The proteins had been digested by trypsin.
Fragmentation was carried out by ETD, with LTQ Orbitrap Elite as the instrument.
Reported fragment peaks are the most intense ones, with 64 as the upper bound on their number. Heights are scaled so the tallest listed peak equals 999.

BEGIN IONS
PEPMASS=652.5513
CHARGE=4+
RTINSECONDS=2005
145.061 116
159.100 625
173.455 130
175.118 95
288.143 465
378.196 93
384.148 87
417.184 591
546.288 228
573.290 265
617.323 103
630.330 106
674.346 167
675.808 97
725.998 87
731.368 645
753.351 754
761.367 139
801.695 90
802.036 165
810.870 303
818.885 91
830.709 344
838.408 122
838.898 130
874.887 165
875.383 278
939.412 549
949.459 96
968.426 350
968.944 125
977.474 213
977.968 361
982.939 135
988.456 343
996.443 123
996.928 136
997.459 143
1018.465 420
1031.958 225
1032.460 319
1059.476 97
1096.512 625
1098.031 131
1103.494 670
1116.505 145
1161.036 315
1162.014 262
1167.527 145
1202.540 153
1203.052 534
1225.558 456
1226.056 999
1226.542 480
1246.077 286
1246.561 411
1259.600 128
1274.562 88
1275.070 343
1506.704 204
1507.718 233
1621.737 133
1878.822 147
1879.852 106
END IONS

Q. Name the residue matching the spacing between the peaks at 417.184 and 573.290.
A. With a residue mass of 156.101, arginine (R) matches the gap of 156.106.

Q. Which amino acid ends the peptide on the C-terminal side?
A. Arginine (R)

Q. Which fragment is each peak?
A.
159.10  z1
175.12  y1
288.14  z2
378.20  c4
417.18  z3
546.29  c6
573.29  z4
617.32  c7
674.35  c8
731.37  c9
753.35  z13++
801.70  z23+++
802.04  z23+++ M+1
810.87  z14++
830.71  z24+++
874.89  z15++
875.38  z15++ M+1
939.41  z16++
982.94  c20++
988.46  c11
996.44  z18++
1018.47  c21++
1031.96  z19++
1032.46  z19++ M+1
1096.51  c22++
1103.49  c12
1161.04  c23++
1225.56  c24++
1226.06  c24++ M+1
1259.60  c13
1506.70  z13+H
1507.72  z13+H M+1
1621.74  z14+H

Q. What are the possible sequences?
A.
1) TSATAPAGGEQDRTESTETGAREER, confident

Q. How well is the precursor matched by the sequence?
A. Error -1.7 ppm vs. calculated m/z 652.5524.

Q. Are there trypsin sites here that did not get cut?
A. Yes: after R13 and R22 (2 in all).

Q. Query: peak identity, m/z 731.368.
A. The peak at m/z 731.368 belongs to c9, i.e. the first 9 residues (TSATAPAGG), charge 1+.

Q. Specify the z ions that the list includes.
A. z1, z2, z3, z4, z13, z14, z15, z16, z18, z19, z23 and z24.